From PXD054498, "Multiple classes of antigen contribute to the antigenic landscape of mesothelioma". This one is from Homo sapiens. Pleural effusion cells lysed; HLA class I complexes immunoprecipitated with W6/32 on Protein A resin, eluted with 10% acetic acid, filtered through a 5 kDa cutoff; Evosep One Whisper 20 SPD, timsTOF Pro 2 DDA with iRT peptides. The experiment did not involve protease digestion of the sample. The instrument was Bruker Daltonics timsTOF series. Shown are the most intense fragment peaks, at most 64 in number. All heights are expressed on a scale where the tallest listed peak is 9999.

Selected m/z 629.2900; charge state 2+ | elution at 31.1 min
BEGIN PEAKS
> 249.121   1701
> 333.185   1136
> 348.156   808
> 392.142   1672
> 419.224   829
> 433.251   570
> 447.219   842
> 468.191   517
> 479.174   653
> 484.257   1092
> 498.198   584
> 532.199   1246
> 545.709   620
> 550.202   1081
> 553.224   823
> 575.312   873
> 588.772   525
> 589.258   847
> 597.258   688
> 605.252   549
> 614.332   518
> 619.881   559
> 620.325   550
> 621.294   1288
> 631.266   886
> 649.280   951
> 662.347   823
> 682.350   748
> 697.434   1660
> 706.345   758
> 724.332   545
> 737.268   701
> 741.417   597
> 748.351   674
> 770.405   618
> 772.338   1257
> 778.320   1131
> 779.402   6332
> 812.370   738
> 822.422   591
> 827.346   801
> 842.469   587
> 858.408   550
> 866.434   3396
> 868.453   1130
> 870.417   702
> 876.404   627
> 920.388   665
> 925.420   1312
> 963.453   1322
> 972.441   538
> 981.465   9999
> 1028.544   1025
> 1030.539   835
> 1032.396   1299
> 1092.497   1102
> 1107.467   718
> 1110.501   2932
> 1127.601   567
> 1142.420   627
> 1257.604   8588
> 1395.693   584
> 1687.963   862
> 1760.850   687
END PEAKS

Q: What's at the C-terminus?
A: Tryptophan, W.

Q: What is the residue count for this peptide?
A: The peptide is 10 residues long.

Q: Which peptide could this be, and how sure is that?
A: FEDSPSYVKW 99%

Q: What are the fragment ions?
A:
y8: 981.465
y6: 779.402
y7: 866.434
y9: 1110.501
a2: 249.121
b3: 392.142
y8-H2O: 963.453
y9-H2O: 1092.497
internal PSYVK: 575.312
internal PSYV: 447.219
internal PSY: 348.156
y5: 682.350
b4: 479.174

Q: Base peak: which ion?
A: The signal at m/z 981.465 is annotated y8: the last 8 residues (DSPSYVKW), charge 1+.

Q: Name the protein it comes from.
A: SWI/SNF-related matrix-associated actin-dependent regulator of chromatin subfamily A member 5 (SMARCA5, O60264), residues 168 to 177.

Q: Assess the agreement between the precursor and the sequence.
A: The calculated value is m/z 629.2930, and the resulting error is -4.7 ppm.

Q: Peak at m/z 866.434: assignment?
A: Identity of m/z 866.434: y7 - the last 7 residues (SPSYVKW), charge 1+.